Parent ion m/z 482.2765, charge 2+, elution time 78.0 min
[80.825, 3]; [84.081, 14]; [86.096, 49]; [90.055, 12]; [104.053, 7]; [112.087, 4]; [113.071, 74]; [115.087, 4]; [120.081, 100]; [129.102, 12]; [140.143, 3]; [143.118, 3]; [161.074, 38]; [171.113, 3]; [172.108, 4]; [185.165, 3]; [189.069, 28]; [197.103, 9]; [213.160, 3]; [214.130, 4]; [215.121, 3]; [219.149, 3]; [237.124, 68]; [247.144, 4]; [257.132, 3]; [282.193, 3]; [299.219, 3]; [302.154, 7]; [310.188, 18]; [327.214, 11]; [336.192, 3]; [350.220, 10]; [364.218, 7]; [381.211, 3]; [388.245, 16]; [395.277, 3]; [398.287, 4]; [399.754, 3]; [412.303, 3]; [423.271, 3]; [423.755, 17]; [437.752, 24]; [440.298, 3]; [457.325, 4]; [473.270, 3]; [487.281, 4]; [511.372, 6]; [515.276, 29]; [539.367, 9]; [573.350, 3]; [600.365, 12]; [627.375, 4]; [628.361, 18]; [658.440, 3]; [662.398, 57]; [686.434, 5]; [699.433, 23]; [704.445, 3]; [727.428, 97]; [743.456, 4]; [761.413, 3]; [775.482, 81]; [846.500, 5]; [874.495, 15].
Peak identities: y1 at 90.055, y2 at 237.124, y3 at 336.192, y6 at 662.398, y7 at 775.482, y7++ at 388.245, b2 at 189.069, b3 at 302.154, b5 at 515.276, b6 at 628.361, b7 at 727.428, b7++ at 364.218, b8 at 874.495, b8++ at 437.752, a2 at 161.074, a5 at 487.281, a6 at 600.365, a7 at 699.433, a8 at 846.500, precursor-H2O++ at 473.270, LG-CO internal at 143.118, LG internal at 171.113, IV-CO internal at 185.165, IV internal at 213.160, GR internal at 214.130, VF-CO internal at 219.149, VF internal at 247.144, LGR internal at 327.214, LGRI internal at 440.298, imm. L/I at 86.096, imm. M at 104.053, imm. R-NH3 at 112.087, imm. F at 120.081
ID: GMLGRIVFA [99%]
Calculated mass: 962.5372 Da; Precursor error: +1.3 ppm; Intensity explained: 76%; Cleavages seen: 6 of 8; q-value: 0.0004; From protein: RUS family member 1 (RUSF1, Q96GQ5); Position in protein: 142-150; Protein's organism: Homo sapiens; Observed mass: 962.538 Da; Order taken from the database: G1-M2, G4-R5

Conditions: Species sampled: Homo sapiens. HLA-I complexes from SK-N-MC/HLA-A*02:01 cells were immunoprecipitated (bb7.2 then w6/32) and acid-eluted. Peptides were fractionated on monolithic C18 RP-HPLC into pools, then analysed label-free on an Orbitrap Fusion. The sample: run type: fraction series; strain: SK-N-MC expressing HLA-A*02:01; material: cells; health: Ewing sarcoma; treatment: interferon gamma; dose: 100 IU/mL; time: 24 h; extract: HLA class I peptides (bb7.2 immunoprecipitation); fraction: 10. The peptides were not produced by a protease digestion step. MS instrument: Orbitrap Fusion | fragmentation: HCD.